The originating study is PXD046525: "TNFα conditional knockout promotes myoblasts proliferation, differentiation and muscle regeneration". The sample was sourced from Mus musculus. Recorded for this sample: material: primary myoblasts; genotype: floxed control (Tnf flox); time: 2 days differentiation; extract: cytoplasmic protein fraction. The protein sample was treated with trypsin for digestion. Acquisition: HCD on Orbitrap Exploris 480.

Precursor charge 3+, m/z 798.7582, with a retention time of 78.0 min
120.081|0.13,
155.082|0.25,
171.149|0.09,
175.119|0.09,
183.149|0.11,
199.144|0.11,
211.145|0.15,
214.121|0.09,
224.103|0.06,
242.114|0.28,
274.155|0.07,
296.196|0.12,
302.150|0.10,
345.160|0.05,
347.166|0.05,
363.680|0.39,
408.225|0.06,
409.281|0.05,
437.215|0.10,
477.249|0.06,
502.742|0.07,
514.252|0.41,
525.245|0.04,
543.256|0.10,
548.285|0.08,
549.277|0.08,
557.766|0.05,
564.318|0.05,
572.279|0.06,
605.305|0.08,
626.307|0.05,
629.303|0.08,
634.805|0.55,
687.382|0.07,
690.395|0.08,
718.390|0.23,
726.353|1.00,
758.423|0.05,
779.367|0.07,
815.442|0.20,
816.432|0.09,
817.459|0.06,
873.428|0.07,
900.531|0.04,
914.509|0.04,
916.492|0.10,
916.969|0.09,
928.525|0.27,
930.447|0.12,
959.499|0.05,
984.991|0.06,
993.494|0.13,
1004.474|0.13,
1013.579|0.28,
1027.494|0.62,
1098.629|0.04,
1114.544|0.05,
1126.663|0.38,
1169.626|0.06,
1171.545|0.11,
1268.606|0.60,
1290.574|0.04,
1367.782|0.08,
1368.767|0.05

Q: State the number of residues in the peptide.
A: A total of 26 residues.

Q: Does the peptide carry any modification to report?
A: None to report.

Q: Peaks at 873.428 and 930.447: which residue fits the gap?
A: Taking the difference yields 57.019, in agreement with glycine (G), residue mass 57.021.

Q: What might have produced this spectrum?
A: VVPLPGPPGAAGLPGSPGFPGPQGDR, secure

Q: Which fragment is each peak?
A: 726.353 y(7), 1027.494 y(10), 1268.606 y(13), 634.805 y(13)++, 514.252 y(10)++, 363.680 y(7)++, 1126.663 b(13), 1013.579 b(12), 242.114 internal PGS, 155.082 internal PG, 211.145 internal PL, 120.081 Imm-F, 993.494 y(22)++, 930.447 y(9), 296.196 b(3), 1171.545 y(12), 183.149 internal PL-CO, 199.144 b(2), 302.150 internal PGF, 543.256 internal PGSPGF, 437.215 y(8)++, 175.119 y(1), 171.149 a(2), 629.303 y(6), 1367.782 b(16), 873.428 y(8), 984.991 y(22)-NH3++, 477.249 internal PGPPGA, 224.103 internal PGS-H2O, 572.279 y(5), 409.281 b(4), 557.766 y(11)++, 347.166 y(3)
Probably mixed in: AC(cam)LISLGYDIGNDPQGEAEFAR (3+), giving 345.160 b(3), 779.367 y(7), 1004.474 y(9), 1290.574 y(12)